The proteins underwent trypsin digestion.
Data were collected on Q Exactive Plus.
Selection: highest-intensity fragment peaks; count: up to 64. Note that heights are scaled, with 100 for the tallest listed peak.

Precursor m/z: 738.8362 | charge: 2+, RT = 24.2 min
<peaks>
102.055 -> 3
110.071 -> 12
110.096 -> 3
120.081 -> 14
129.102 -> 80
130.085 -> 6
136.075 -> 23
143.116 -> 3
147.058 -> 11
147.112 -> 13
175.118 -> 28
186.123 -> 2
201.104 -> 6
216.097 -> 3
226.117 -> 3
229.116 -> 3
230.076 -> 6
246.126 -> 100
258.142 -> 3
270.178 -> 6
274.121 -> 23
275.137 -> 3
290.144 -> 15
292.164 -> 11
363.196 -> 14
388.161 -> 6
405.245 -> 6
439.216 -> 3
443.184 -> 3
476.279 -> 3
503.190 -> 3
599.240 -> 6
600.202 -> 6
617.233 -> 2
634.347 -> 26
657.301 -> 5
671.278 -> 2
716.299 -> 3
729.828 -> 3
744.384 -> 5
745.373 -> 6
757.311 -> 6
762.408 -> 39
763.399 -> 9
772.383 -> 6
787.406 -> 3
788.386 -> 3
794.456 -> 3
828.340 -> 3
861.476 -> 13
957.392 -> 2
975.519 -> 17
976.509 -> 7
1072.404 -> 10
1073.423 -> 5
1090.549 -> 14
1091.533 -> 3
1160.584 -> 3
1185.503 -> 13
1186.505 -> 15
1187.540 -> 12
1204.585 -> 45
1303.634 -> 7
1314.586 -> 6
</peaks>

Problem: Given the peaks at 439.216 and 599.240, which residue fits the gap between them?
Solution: The separation is 160.024, consistent with cysteine (C) with carbamidomethylation at residue mass 160.031.

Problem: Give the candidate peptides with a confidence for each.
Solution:
1. YKLDEASAC(+57.02)YEK (99%)

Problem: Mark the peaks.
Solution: imm(E) (102.06), y1-H2O (129.10), y1-NH3 (130.09), imm(Y) (136.08), y1 (147.11), y2-H2O (258.14), b2-NH3 (275.14), b2 (292.16), b3 (405.25), y3 (439.22), y4 (599.24), y11++ (657.30), prec-H2O++ (729.83), y6 (757.31), y7 (828.34), y8 (957.39), y9 (1072.40), y10 (1185.50), y10 isotope (1186.51)

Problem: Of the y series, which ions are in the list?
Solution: y1, y3, y4, y6, y7, y8, y9, y10 and y11.

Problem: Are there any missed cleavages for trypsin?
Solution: The number of missed sites is 1: after K2.